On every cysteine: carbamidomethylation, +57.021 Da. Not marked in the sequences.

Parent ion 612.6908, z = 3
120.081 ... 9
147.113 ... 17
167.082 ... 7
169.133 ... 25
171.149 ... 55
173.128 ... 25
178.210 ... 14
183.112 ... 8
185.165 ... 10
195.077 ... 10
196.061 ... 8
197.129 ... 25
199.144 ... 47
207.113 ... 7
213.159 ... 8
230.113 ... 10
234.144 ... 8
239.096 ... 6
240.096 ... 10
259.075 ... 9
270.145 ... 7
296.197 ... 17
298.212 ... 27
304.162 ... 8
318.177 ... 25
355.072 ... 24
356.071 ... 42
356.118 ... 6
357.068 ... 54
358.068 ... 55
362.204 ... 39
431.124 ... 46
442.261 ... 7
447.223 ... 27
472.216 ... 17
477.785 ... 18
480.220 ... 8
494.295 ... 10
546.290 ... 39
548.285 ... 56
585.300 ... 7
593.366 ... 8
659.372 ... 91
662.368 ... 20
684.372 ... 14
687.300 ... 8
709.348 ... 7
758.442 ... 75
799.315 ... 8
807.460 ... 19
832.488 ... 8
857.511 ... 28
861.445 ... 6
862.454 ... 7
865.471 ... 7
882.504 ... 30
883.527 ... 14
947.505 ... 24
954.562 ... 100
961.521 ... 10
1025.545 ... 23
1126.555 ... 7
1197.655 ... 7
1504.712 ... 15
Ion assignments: 147.11 -> y1 +K, 318.18 -> y3 +NG, 447.22 -> y4 +E, 546.29 -> y5 +V, 659.37 -> y6 +L, 758.44 -> y7 +V, 857.51 -> y8 +V, 954.56 -> y9 +P, 477.79 -> y9 2+, 199.14 -> b2 +VV, 298.21 -> b3 +V, 882.50 -> b9, 865.47 -> b9-NH3, 171.15 -> a2, 169.13 -> internal-PV-CO, 185.17 -> internal-VI-CO, 197.13 -> internal-PV, 213.16 -> internal-VI, 230.11 -> internal-TQ, 296.20 -> internal-PVV
Proposed peptides:
#1 VVVITQGNAPVVLVENGK (99%)
From protein: Adenosine kinase (LOC113503681, A0A7E5WMF2); Taxon: Trichoplusia ni; Observed mass: 1835.051 Da

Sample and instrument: Species in the dataset: Spodoptera frugiperda and Trichoplusia ni. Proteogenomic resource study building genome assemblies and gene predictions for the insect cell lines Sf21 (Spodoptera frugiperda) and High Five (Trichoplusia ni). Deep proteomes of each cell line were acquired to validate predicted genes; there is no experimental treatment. Recorded for this sample: strain: High Five; material: cells; extract: tryptic peptides, high pH reversed-phase prefractionated; method: MaxQuant Andromeda peak list, HCD FTMS. Digest: trypsin. Processing: isotope clusters collapsed and converted to charge 1; other peaks left as measured.